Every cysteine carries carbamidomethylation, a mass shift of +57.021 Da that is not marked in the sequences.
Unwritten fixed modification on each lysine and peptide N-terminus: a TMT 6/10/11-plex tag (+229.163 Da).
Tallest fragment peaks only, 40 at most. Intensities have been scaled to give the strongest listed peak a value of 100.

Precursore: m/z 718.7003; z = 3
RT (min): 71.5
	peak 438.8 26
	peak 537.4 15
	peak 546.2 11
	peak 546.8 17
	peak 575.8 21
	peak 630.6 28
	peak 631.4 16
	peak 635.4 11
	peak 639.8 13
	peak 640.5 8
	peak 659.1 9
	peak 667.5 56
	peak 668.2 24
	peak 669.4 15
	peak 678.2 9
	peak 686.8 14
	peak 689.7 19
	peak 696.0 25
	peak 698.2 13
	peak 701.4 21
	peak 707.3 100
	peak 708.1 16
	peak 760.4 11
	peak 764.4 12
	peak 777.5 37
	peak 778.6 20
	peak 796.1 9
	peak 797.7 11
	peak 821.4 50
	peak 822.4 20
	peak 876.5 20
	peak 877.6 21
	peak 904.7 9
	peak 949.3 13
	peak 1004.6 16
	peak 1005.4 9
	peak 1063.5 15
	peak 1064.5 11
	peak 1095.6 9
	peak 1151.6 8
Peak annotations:
635.4 y5
764.4 y6 +E
821.4 y7 +G
949.3 y8 +Q
1063.5 y9 +N
575.8 y10^2 +S
639.8 y11^2 +Q
689.7 y12^2 +V
777.5 b5
876.5 b6 +V
1004.6 b7 +Q
667.5 b10^2 +SNQ
696.0 b11^2 +G
760.4 b12^2 +E
537.4 b8-18^2
778.6 b5 iso1
822.4 y7 iso1
1005.4 b7 iso1
1064.5 y9 iso1
Possible identities: {"SVTIFVQSNQGEEETTR": "near certain"}
Modifications: only the fixed ones
Molecular formula: C88[13C]4H149N24[15N]O34
Calculated monoisotopic mass: 2153.0803 Da
Precursor mass error: -0.6 ppm
Explained intensity: 50%
Backbone bonds with an ion: 8 of 16
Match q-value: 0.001
Source protein: Thioredoxin-like protein 1 (TXNL1, O43396)
Location: 243-259
Protein's organism: Homo sapiens
Cleavage: one end was not made by the enzyme
Residues the ladder does not order: S1-F5, E13-R17

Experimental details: The sample analysed here came from Homo sapiens. The digesting enzyme was trypsin. Tandem mass spectra were obtained on Orbitrap Fusion Lumos by means of CID fragmentation. The fragment scans are low resolution (about ±0.5 m/z).